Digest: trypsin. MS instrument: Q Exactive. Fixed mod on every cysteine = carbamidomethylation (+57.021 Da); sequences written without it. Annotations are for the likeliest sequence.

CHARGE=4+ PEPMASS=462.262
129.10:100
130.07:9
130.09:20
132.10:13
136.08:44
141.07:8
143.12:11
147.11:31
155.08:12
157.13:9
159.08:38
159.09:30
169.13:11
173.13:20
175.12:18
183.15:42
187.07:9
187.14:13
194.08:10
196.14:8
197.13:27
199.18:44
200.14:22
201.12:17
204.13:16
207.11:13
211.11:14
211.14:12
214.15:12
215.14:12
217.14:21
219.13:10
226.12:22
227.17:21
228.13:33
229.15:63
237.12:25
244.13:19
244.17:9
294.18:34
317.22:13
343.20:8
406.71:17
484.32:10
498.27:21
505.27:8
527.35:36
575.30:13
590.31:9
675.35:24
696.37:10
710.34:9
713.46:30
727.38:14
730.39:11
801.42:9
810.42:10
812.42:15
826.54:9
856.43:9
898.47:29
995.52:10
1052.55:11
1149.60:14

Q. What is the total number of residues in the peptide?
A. Length: 17 residues.

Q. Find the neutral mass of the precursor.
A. First m/z − 1.00728, then × 4: 1845.019 Da.

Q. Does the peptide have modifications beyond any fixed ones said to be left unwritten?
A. No modifications to list.

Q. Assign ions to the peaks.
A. 129.10 y1-H2O, 294.18 y2, 228.13 b2, 147.11 y1, 898.47 y8, 226.12 int(PAG), 200.14 a2, 498.27 y9(2+), 130.09 y1-NH3, 1149.60 y11, 211.11 b2-NH3, 1052.55 y10, 730.39 y6, 995.52 y9, 801.42 y7

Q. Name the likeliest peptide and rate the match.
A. VQILDKPGPPAGHIEFK (prob. 0.99)

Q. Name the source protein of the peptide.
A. Titin isoform X1 (ttn.1, A0AC58GHJ4), residues 21303 to 21319.